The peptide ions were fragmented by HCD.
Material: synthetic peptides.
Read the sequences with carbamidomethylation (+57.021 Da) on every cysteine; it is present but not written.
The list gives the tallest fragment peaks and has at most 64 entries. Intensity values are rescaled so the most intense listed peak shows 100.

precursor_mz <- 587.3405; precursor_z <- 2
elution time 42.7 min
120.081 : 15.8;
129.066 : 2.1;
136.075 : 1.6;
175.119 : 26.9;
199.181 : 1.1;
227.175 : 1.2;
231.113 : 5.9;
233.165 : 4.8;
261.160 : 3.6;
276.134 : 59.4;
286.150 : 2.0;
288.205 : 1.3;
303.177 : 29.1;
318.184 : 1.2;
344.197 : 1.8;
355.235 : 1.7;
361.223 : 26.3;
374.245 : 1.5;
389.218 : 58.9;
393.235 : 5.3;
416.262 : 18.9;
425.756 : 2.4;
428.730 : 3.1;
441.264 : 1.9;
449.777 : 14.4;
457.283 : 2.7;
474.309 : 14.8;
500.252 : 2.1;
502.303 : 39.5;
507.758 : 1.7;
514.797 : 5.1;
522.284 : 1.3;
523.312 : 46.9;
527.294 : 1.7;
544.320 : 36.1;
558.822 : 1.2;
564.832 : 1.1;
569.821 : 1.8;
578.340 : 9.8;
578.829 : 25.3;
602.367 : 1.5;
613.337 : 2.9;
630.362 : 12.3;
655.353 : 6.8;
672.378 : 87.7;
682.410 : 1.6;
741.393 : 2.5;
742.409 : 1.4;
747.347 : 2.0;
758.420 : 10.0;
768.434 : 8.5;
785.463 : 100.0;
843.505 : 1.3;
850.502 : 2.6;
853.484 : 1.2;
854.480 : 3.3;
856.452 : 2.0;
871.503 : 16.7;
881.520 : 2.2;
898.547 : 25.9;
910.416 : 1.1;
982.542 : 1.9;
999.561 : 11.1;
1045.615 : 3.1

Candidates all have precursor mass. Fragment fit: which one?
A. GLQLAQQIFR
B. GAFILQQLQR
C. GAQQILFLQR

GAFILQQLQR, candidate B.

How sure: 99%
Explained peaks: 175.119 -> y1; 303.177 -> y2; 416.262 -> y3; 544.320 -> y4; 672.378 -> y5; 785.463 -> y6; 393.235 -> y6++; 898.547 -> y7; 449.777 -> y7++; 1045.615 -> y8; 523.312 -> y8++; 129.066 -> b2; 276.134 -> b3; 389.218 -> b4; 502.303 -> b5; 630.362 -> b6; 758.420 -> b7; 871.503 -> b8; 999.561 -> b9; 286.150 -> y2-NH3; 527.294 -> y4-NH3; 655.353 -> y5-NH3; 768.434 -> y6-NH3; 881.520 -> y7-NH3; 441.264 -> y7-NH3++; 514.797 -> y8-NH3++; 613.337 -> b6-NH3; 741.393 -> b7-NH3; 854.480 -> b8-NH3; 982.542 -> b9-NH3; 361.223 -> a4; 474.309 -> a5; 602.367 -> a6; 843.505 -> a8; 578.340 -> parent-H2O++; 578.829 -> parent-NH3++; 199.181 -> internal-IL-CO; 227.175 -> internal-IL; 233.165 -> internal-FI-CO; 261.160 -> internal-FI; 355.235 -> internal-ILQ; 374.245 -> internal-FIL; 120.081 -> immonium F